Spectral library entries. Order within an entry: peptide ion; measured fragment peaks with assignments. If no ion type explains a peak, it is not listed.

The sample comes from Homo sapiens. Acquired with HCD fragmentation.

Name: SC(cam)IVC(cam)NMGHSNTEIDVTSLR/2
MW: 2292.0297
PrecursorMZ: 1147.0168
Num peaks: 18
110.072 20 H immonium
175.119 48 y1+
288.204 11 y2+
375.236 29 y3+
476.284 40 y4+
575.352 99 y5+
686.347 9 y12++
690.379 50 y6+
803.464 31 y7+
932.506 22 y8+
1033.555 25 y9+
1216.608 6 y11-H2O+
1217.622 8 y11-H2O+ M+1
1234.631 100 y11+
1371.690 55 y12+
1411.694 8 y13-NH3+
1428.710 98 y13+
1559.748 17 y14+
Probability correct: 99%

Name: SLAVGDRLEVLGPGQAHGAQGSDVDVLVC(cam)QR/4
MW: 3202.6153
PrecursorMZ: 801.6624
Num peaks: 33
173.128 77 a2+
175.119 21 y1+
187.108 10 int DV-CO
201.123 49 b2+
215.103 10 int DV
272.161 26 b3+
303.178 10 y2+
463.208 61 y3+
562.276 100 y4+
675.361 97 y5+
774.428 31 y6+
820.903 11 y15++
879.474 8 b18++
879.976 12 b18++ M+1
889.456 60 y7+
914.999 12 b19++
941.505 34 b9+
978.173 12 y28+++
979.027 12 b20++
988.534 8 y8+
997.494 14 y19++
1001.843 27 y29+++
1025.993 25 y20++
1040.572 31 b10+
1108.556 34 b23++
1153.660 22 b11+
1158.101 8 b24++
1210.677 19 b12+
1215.604 51 b25++
1247.621 9 y11+
1265.151 8 b26++
1265.648 17 b26++ M+1
1503.725 18 y14+
Probability correct: 99%

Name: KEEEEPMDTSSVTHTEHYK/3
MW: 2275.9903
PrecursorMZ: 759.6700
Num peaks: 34
230.150 14 a2+
239.114 20 int TH
240.135 48 b2-H2O+
241.082 34 int EE-H2O
258.145 22 b2+
259.092 30 int EE
310.177 53 y2+
344.127 69 int PMD
368.156 19 int HTE
369.177 22 b3-H2O+
370.125 18 int EEE-H2O
387.191 13 b3+
388.135 22 int EEE
447.236 41 y3+
498.221 15 b4-H2O+
516.232 15 b4+
576.278 21 y4+
627.263 21 b5-H2O+
628.254 16 b5-NH3+
645.272 89 b5+
677.327 48 y5+
742.329 14 b6+
814.388 47 y6+
816.872 33 y14++
873.372 25 b7+
897.423 17 y7-H2O+
915.435 100 y7+
988.393 42 b8+
1014.507 29 y8+
1101.531 36 y9+
1188.571 31 y10+
1245.504 21 b11-H2O+
1289.612 25 y11+
1632.725 16 y14+
Probability correct: 99%